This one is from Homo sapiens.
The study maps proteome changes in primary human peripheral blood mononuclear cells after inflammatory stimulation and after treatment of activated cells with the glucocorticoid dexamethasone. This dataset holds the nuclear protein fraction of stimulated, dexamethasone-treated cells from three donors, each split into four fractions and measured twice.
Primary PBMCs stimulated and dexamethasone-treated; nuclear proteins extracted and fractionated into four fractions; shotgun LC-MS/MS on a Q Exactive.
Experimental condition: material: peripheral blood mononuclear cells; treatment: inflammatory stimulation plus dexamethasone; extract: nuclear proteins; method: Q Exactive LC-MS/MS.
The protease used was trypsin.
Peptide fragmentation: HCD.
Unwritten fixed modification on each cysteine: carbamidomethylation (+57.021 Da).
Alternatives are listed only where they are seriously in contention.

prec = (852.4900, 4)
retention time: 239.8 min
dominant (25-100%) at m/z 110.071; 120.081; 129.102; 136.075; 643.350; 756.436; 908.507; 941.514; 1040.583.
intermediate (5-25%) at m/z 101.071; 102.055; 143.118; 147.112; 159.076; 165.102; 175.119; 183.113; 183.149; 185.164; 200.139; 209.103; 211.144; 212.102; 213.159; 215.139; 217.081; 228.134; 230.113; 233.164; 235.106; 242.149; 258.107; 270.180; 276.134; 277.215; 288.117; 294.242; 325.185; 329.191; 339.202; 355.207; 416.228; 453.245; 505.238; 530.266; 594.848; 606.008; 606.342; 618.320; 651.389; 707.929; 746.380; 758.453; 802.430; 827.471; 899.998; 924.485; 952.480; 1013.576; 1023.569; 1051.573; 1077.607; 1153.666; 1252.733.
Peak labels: imm. Q = 101.071 | imm. E = 102.055 | imm. H = 110.071 | imm. F = 120.081 | int TG = 159.076 | y3^2+ = 165.102 | y1 = 175.119 | int PL-CO = 183.149 | a2 = 185.164 | int QV-CO = 200.139 | int HA = 209.103 | int PL = 211.144 | int NP = 212.102 | b2 = 213.159 | int LT = 215.139 | int QV = 228.134 | int LQ = 242.149 | int TGE = 288.117 | int NPL = 325.185 | y3 = 329.191 | int PLQ = 339.202 | y4 = 416.228 | int NPLQ = 453.245 | y5 = 530.266 | b10^2+ = 594.848 | b16^3+ = 606.008 | b16^3+ iso1 = 606.342 | y6 = 643.350 | b11^2+ = 651.389 | b12^2+ = 707.929 | y7 = 756.436 | b13^2+ = 758.453 | y8 = 827.471 | b16-NH3^2+ = 899.998 | b16^2+ = 908.507 | y9-NH3 = 924.485 | y9 = 941.514 | b18^2+ = 1013.576 | y10 = 1040.583 | b19^2+ = 1077.607 | y11 = 1153.666 | y12 = 1252.733
Potential peptides:
1. IVKHAFEIIHLLTGENPLQVLVNAIINSGPR as its M+1 isotope (confidence 90%)
Modified residues: none; Theoretical neutral mass: 3404.9296 Da; Bonds covered: 18 of 30; Taxon: Homo sapiens; Stretches of unproven order: I1-V2, K3-H10, G14-N16, P17-L18, G29-P30